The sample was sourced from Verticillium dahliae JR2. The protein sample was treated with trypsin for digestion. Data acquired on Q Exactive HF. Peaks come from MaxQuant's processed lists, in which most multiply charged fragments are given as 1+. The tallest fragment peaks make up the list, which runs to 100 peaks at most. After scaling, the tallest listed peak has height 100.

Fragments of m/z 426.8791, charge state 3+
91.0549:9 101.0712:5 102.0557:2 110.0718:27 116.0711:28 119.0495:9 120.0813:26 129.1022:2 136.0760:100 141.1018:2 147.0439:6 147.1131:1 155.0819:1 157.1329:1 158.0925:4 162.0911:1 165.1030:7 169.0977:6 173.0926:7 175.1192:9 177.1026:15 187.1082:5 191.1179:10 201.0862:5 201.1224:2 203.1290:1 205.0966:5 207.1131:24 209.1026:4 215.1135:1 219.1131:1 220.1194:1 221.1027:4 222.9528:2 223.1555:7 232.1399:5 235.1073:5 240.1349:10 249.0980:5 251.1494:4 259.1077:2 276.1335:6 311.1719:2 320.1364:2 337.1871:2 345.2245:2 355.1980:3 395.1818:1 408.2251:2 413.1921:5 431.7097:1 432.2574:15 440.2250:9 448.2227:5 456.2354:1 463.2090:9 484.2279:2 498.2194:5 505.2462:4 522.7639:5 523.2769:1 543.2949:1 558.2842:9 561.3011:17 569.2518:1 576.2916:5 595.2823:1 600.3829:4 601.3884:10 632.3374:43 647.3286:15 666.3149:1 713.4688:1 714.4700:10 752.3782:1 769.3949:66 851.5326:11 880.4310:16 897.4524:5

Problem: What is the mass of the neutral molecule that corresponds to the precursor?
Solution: In daltons, 1277.615, from (m/z − 1.00728) × 3.

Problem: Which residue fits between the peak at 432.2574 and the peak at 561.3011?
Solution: The difference is 129.0437, which corresponds to glutamate (E), residue mass 129.0426.

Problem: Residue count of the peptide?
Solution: Residues: 11.

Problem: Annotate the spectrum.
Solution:
175.12	y1 +R
232.14	y2 +G
345.22	y3 +I
432.26	y4 +S
561.30	y5 +E
632.34	y6 +A
769.39	y7 +H
897.45	y8 +Q
522.76	y9 2+ +F
558.28	y10 2+ +A
235.11	b2 +YA
158.09	y1-NH3
215.11	y2-NH3
543.29	y5-H2O
880.43	y8-NH3
440.23	y8-H2O 2+
207.11	a2
173.09	internal AE-CO
191.12	internal AF-CO
201.09	internal AE
201.12	internal SI
209.10	internal HA
219.11	internal AF
276.13	internal FQ
413.19	internal FQH
484.23	internal AFQH
101.07	Q immonium
102.06	E immonium
110.07	H immonium
120.08	F immonium
136.08	Y immonium

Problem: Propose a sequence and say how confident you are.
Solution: YAFQHAESIGR [confident, 99%]

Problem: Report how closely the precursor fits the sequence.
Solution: Taking 426.8790 as the calculated m/z, the error equals +0.1 ppm.

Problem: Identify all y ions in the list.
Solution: y1, y2, y3, y4, y5, y6, y7, y8, y9 and y10.